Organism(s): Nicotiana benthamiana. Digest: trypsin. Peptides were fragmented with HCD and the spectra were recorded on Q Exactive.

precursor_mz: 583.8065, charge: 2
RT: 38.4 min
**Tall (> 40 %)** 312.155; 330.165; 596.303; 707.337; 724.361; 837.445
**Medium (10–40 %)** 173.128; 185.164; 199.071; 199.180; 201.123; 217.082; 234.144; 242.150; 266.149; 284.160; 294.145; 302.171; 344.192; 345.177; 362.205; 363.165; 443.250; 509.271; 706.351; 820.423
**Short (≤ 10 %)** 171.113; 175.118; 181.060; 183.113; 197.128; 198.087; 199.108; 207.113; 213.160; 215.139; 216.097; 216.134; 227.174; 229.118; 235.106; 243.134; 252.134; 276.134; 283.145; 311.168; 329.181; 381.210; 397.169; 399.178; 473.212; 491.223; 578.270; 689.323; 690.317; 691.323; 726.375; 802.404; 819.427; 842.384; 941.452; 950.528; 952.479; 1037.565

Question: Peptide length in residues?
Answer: Residues: 10.

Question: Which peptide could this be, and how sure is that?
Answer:
#1 (ac)-SSLLQSFQSK: high

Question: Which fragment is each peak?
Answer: 173.128 internal SL-CO, 183.113 internal SL-H2O, 198.087 internal QS-H2O, 199.071 b2-H2O, 199.180 internal LL-CO, 201.123 internal SL, 207.113 internal SF-CO, 216.097 internal QS, 216.134 y2-H2O, 217.082 b2, 227.174 internal LL, 234.144 y2, 235.106 internal SF, 242.150 internal LQ, 276.134 internal FQ, 302.171 a3, 311.168 internal LQS-H2O, 312.155 b3-H2O, 329.181 internal LQS, 330.165 b3, 344.192 y3-H2O, 345.177 y3-NH3, 362.205 y3, 363.165 internal QSF, 443.250 b4, 491.223 internal QSFQ, 509.271 y4, 596.303 y5, 706.351 y6-H2O, 707.337 y6-NH3, 724.361 y6, 820.423 y7-NH3, 837.445 y7, 950.528 y8, 1037.565 y9

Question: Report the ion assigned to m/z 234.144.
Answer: The peak at m/z 234.144 is y2: the last 2 residues (SK), charge 1+.